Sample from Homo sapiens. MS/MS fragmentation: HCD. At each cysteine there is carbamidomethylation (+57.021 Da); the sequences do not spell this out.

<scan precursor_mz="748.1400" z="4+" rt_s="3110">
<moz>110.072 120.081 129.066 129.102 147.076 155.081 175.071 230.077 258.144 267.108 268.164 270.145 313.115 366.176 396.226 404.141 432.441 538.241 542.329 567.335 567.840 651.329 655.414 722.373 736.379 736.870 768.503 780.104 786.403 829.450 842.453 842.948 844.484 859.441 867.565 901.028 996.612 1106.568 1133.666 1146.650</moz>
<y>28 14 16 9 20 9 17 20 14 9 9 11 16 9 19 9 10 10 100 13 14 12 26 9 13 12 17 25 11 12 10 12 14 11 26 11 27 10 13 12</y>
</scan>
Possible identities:
  SSNDTFPTAMHIAAAIEVHEVLLPGLQK: fairly high, 90%
Modifications: none
Molecular formula: C133H213N35O41S
Calculated mass: 2988.5379 Da
Precursor mass error: -2.3 ppm
Explained intensity: 77%
Bonds covered: 11 of 27
Precursor neutral mass: 2988.531 Da
Annotation:
110.07	H immonium
120.08	F immonium
129.10	y(1)-H2O
147.08	a(2)
155.08	internal PG
175.07	b(2)
230.08	internal ND
258.14	y(2)-NH3
267.11	internal HE
268.16	internal LPG
270.15	internal PTA
366.18	internal EVH
396.23	internal PGLQ
404.14	b(4)
538.24	internal PTAMH
542.33	y(5)
567.34	y(10)^2
567.84	y(10)^2 isotope
651.33	internal PTAMHI
655.41	y(6)
768.50	y(7)
780.10	y(22)^3
844.48	y(16)^2
867.57	y(8)
901.03	y(17)^2
996.61	y(9)
1133.67	y(10)